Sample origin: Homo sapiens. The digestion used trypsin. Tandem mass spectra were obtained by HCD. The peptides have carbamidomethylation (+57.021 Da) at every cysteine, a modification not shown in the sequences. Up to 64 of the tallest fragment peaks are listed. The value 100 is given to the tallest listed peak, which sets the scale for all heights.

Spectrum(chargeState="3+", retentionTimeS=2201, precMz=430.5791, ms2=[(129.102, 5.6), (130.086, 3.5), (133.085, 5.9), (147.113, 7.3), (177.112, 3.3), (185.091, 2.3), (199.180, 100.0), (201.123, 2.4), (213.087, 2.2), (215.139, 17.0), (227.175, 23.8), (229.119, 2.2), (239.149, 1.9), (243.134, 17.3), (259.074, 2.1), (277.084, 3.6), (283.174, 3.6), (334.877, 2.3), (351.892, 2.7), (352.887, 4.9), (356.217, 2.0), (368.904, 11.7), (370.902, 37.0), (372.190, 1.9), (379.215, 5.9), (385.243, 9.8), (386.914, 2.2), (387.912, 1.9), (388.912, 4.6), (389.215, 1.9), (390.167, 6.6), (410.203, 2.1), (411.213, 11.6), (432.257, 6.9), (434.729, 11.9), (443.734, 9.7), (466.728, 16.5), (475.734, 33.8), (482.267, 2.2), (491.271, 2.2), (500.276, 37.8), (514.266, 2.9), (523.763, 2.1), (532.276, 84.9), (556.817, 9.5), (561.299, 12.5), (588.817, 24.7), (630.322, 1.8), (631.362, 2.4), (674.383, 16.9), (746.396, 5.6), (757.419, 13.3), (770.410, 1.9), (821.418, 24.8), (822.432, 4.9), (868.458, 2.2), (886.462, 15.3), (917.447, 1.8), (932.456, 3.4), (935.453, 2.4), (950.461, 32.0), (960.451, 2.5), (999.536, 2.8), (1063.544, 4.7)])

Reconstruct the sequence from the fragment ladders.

The precursor ion (m/z 430.5791, charge 3+) has a neutral mass of 1288.715 Da.

For the y series, read from the C-terminus and start from water plus a proton (19.018):
y1 147.113: +128.095 = K
y3 432.257: +285.144 = perhaps E + R, or V + W (order unknown)
y4 561.299: +129.042 = E
y5 674.383: +113.084 = L/I
y6 821.418: +147.035 = M(+15.99)
y7 950.461: +129.043 = E
y8 1063.544: +113.083 = L/I
Subtracting the last y ion from MH+: 226.18 = a gap consistent with L/I + L/I

The steps fix {226.18}LEM[+15.9949]LE{285.144}K, where a mass stands for residues that they leave open. Leu and Ile weigh the same, so both are written L.

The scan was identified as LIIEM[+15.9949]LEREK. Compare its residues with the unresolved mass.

226.18: LI, 226.168 by calculation
285.144: RE, 285.144 by calculation
The peptide's calculated mass is 1288.706 Da.

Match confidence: good
Identified fragments:
- 199.180: a2
- 532.276: y8++
- 500.276: y8-CH4SO++
- 475.734: y7++
- 950.461: y7
- 821.418: y6
- 588.817: y9++
- 227.175: b2
- 243.134: int IE
- 215.139: int IE-CO
- 674.383: y5
- 466.728: y7-H2O++
- 886.462: y7-CH4SO
- 757.419: y6-CH4SO
- 561.299: y4
- 411.213: y6++
- 443.734: y7-CH4SO++
- 556.817: y9-CH4SO++
- 147.113: y1
- 432.257: y3
- 390.167: int IEM[+15.9949]
- 379.215: y6-CH4SO++
- 129.102: y1-H2O
- 1063.544: y8
- 277.084: int EM[+15.9949]
- 130.086: y1-NH3
- 932.456: y7-H2O
- 523.763: y8-NH3++
- 259.074: int EM[+15.9949]-H2O
- 356.217: int IIE